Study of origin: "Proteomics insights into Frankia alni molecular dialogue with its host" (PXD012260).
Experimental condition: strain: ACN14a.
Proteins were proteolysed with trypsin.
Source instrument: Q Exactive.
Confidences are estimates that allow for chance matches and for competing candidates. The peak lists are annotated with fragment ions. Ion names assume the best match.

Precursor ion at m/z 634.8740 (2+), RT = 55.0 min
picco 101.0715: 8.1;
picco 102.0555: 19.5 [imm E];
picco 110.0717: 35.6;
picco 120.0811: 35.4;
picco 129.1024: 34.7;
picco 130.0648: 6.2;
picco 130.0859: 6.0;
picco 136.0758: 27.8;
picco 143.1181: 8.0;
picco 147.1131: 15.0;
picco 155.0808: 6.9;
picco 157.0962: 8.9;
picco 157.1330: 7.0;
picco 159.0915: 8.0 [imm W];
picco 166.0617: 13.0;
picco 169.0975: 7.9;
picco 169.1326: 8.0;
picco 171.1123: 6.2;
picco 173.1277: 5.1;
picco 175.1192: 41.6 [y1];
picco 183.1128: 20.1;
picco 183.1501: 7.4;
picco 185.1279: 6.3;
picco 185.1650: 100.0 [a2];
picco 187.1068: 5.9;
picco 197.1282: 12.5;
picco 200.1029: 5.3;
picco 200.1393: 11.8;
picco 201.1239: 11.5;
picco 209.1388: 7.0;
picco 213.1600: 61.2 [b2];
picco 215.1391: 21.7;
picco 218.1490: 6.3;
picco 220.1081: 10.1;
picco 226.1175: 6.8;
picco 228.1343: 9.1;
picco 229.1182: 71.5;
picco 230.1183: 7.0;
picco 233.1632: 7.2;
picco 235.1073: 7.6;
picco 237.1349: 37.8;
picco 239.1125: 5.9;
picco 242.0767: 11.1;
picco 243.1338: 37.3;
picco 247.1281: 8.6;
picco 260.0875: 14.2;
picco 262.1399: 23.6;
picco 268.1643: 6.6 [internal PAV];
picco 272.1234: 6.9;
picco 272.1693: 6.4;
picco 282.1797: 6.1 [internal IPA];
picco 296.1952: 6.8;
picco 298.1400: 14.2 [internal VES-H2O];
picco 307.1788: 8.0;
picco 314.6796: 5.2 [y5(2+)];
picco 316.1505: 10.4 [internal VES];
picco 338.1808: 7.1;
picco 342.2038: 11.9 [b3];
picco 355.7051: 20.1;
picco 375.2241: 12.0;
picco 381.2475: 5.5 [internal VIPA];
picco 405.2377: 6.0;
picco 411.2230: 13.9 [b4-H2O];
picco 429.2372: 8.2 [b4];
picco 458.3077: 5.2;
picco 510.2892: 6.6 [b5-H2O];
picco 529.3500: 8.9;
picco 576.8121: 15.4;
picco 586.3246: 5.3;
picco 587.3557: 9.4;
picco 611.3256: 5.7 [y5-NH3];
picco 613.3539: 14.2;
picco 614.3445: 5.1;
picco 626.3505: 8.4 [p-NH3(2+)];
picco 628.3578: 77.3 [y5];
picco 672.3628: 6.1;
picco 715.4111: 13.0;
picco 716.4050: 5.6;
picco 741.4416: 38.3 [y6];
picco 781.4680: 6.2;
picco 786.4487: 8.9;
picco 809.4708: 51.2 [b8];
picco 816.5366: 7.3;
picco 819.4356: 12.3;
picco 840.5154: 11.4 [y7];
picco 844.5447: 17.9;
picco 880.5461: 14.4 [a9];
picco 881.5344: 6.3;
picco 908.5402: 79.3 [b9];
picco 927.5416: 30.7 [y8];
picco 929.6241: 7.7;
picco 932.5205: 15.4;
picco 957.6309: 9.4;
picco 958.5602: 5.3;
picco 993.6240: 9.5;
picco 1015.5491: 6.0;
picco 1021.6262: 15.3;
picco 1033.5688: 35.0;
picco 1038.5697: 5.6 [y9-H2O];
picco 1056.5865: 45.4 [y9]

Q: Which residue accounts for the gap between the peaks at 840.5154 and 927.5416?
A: The gap equals 87.0262 and corresponds to serine (S), which has a residue mass of 87.0320.

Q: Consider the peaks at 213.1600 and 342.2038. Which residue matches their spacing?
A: A gap of 129.0438 fits glutamate (E), residue mass 129.0426.

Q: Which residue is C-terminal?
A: It is arginine (R).

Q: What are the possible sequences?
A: LVESVIPAVWR
P(correct): 99%

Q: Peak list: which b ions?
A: b2, b3, b4, b8 and b9.

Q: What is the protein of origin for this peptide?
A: SalK (FRAAL4066, Q0RIG1), residues 87 to 97.